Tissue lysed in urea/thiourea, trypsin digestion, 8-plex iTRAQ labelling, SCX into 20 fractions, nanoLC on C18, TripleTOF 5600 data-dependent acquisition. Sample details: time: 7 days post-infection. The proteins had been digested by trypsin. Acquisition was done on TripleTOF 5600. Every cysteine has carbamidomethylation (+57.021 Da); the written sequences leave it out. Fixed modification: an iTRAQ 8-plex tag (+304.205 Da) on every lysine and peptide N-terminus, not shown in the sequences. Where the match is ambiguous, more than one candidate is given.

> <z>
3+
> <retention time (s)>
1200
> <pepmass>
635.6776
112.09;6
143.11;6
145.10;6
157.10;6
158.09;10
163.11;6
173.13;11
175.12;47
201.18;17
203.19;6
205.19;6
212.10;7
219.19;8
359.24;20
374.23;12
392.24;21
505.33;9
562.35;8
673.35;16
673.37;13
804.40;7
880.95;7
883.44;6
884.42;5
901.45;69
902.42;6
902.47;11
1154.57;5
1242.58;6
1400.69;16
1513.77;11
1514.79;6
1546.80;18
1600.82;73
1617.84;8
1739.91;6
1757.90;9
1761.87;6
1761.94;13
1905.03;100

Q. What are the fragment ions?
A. 1905.03 -> parent | 1600.82 -> b14-NH3 | 901.45 -> y9 | 175.12 -> y1 | 392.24 -> b1 | 359.24 -> y3 | 1546.80 -> b13 | 1400.69 -> y14 | 673.37 -> y7 | 1513.77 -> y15 | 158.09 -> y1-NH3 | 505.33 -> b2 | 1617.84 -> b14 | 562.35 -> b3 | 804.40 -> y8 | 883.44 -> y9-H2O | 1154.57 -> y11-NH3 | 884.42 -> y9-NH3

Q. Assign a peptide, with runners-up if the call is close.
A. SIGTANRPMGAGEALR - 0.99

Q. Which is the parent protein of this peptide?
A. Interleukin enhancer binding factor 3 (ILF3, A0ABI7Y749), residues 258 to 273.

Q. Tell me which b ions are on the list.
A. b1, b2, b3, b13 and b14.